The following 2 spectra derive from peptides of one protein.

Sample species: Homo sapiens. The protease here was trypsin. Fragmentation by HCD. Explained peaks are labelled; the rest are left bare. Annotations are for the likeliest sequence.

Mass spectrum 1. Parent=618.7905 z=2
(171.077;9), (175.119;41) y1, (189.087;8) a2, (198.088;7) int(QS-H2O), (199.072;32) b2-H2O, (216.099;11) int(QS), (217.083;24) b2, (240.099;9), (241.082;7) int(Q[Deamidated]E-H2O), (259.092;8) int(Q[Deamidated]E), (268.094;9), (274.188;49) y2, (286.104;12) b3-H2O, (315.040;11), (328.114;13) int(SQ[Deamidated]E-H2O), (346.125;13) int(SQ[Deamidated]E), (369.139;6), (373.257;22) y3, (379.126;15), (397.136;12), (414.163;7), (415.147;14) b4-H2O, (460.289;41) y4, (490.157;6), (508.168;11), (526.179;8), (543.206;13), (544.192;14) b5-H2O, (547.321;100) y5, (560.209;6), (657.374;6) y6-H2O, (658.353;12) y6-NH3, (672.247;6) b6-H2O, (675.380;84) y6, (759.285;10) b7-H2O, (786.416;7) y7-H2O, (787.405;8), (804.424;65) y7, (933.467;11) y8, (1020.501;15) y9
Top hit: ESSQ[Deamidated]EQSSVVR
Match probability: 99%

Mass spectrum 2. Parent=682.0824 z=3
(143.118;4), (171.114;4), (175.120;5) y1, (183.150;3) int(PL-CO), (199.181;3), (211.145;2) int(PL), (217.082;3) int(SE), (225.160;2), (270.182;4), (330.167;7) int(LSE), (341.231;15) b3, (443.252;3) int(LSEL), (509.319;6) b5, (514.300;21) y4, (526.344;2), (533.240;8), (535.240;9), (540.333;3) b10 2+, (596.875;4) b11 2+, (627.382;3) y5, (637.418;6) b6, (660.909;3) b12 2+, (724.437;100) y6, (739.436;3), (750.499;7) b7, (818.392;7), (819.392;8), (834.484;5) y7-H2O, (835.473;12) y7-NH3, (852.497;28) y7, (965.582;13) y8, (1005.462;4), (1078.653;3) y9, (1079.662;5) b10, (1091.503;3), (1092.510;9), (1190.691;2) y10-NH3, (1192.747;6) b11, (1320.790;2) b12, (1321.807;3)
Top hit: LARPAKLSELIQPLPLER
Match probability: 99%

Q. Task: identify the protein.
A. Kallikrein-6 (KLK6, Q92876).

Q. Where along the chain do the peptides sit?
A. ESSQEQSSVVR (81-91), LARPAKLSELIQPLPLER (112-129).

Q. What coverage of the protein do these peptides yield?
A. They account for 29 of the protein's 244 residues (12%).